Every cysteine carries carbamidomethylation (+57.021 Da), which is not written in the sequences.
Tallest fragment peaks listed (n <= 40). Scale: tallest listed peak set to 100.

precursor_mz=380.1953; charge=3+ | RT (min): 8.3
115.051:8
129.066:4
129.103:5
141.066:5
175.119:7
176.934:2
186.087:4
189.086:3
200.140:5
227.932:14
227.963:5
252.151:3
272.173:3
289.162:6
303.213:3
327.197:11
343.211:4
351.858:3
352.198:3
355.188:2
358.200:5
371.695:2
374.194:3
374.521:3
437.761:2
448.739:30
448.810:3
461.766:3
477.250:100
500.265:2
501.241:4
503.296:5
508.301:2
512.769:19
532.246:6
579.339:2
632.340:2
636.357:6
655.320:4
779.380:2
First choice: GGAGGGEGPRPAR (prob. 0.99)
Modifications: none
Elemental formula: C45H75N19O16
Precursor error: +0.1 ppm
Intensity explained: 66%
Cleavages seen: 6 of 12
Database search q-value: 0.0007
Protein match: APC membrane recruitment protein 2 (Amer2, A0AAX6PMA0)
Location: 209-221
Protein's organism: Heterocephalus glaber
Measured neutral mass: 1137.564 Da
Stretches of unproven order: G5-E7, G8-R10, P11-A12
Assigned peaks: 175.12 is y(1), 343.21 is y(3), 327.20 is y(6)++, 448.74 is y(9)++, 477.25 is y(10)++, 512.77 is y(11)++, 115.05 is b(2), 186.09 is b(3), 579.34 is y(5)-NH3, 636.36 is y(6)-NH3, 374.19 is parent-H2O+++, 374.52 is parent-NH3+++, 129.07 is internal GA

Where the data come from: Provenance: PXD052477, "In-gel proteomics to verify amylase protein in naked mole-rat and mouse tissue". Species in the dataset: Mus musculus and Heterocephalus glaber. Tissue homogenized in RIPA, SDS-PAGE, gel bands (22-65 kDa) excised, reduced, alkylated, trypsin digested, StageTip cleanup; nanoLC C18 on Orbitrap Exploris 480 with FAIMS (-40/-60 V), DDA top 12. Conditions of this sample: extract: in-gel tryptic digest. Peptides were produced with trypsin as the protease. Note that the data were acquired on Orbitrap Exploris 480 with HCD fragmentation.